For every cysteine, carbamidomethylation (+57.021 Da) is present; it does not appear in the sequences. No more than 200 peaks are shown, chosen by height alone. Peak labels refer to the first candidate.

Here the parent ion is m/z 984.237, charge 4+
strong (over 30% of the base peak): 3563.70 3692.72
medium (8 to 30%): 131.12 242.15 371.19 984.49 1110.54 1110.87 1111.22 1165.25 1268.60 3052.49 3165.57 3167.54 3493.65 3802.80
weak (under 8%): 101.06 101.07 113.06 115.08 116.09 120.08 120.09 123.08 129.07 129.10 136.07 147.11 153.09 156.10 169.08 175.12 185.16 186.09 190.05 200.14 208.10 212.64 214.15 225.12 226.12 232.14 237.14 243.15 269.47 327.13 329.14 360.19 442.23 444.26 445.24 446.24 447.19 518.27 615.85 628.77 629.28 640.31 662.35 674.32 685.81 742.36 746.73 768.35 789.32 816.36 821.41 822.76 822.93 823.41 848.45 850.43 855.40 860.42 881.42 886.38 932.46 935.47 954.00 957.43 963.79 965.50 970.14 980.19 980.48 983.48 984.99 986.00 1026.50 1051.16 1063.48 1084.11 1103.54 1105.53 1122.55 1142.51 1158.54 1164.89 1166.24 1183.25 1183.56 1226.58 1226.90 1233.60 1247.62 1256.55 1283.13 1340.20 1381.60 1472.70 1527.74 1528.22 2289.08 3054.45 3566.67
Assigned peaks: none
Putative peptide: none found
Precursor neutral mass: 3932.919 Da

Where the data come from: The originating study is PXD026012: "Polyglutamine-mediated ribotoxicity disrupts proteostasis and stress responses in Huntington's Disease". Organisms in this study: Homo sapiens and Mus musculus. Sample details: method: HCD, Orbitrap MS/MS peak list (MaxQuant). The digest was prepared with trypsin. Note that fragments of known charge are reported as if singly charged.